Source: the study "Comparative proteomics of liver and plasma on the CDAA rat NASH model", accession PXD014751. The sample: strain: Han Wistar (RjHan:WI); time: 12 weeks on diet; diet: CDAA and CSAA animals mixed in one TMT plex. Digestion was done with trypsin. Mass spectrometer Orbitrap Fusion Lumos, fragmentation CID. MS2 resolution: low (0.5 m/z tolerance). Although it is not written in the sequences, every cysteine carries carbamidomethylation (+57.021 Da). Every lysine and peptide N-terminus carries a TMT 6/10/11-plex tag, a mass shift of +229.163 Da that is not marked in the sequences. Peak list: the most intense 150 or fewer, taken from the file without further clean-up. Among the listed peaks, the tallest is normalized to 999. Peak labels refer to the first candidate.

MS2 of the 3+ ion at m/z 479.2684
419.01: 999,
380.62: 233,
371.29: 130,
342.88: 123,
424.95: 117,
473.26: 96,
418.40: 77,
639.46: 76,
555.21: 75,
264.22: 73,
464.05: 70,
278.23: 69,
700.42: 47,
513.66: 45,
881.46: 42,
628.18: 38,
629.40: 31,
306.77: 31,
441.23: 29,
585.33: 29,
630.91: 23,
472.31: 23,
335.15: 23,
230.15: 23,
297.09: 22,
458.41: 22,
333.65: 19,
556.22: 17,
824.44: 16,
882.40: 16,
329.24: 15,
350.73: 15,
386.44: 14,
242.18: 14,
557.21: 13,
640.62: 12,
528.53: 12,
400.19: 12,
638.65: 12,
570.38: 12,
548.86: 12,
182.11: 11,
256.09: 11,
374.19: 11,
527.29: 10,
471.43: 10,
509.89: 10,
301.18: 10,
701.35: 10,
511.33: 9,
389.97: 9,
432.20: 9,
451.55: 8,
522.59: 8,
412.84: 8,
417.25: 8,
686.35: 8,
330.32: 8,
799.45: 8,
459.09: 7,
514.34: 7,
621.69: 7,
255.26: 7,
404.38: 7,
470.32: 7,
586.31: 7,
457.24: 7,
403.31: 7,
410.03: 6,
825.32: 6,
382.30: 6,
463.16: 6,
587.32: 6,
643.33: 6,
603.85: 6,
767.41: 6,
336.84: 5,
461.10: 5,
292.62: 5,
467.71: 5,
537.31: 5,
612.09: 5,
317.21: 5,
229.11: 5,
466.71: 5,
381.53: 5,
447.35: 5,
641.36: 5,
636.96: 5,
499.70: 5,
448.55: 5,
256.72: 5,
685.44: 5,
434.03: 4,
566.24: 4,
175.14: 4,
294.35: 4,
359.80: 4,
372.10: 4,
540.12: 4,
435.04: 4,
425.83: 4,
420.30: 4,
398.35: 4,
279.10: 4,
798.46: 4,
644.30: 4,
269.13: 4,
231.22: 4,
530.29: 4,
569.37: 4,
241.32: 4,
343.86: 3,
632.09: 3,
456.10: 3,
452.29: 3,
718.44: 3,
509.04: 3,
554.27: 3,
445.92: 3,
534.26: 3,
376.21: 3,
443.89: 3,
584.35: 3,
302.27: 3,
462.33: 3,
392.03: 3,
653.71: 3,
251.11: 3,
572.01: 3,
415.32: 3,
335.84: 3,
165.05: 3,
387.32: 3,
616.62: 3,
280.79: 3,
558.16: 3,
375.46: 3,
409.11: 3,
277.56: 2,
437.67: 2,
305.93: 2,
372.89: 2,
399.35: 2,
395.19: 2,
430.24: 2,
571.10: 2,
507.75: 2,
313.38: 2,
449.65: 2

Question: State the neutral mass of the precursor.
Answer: 1434.783 Da, obtained as 3 × (m/z − 1.00728).

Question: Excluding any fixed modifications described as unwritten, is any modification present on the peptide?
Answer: No, none.

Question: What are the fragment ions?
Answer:
- b3(2+), 278.23
- y2, 297.09
- b4(2+), 306.77
- b5(2+), 335.15
- b6(3+), 342.88
- b7(3+), 380.62
- b2, 418.40
- b8(3+), 419.01
- y6(2+), 441.23
- p-H2O(3+), 473.26
- b6(2+), 513.66
- b3, 555.21
- b3 13C, 556.22
- b8(2+), 628.18
- y6, 881.46
- y6 13C, 882.40

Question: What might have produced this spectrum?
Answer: STHGGKIDY
How sure: 0.99
Runners-up: none in contention

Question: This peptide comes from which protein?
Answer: Adenine phosphoribosyltransferase (Aprt, P36972), residues 52 to 60 (not unique: other genes encoding it, 2).

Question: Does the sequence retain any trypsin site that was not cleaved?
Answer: 1, after K6.

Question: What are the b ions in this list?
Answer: b2, b3, b4, b5, b6, b7 and b8.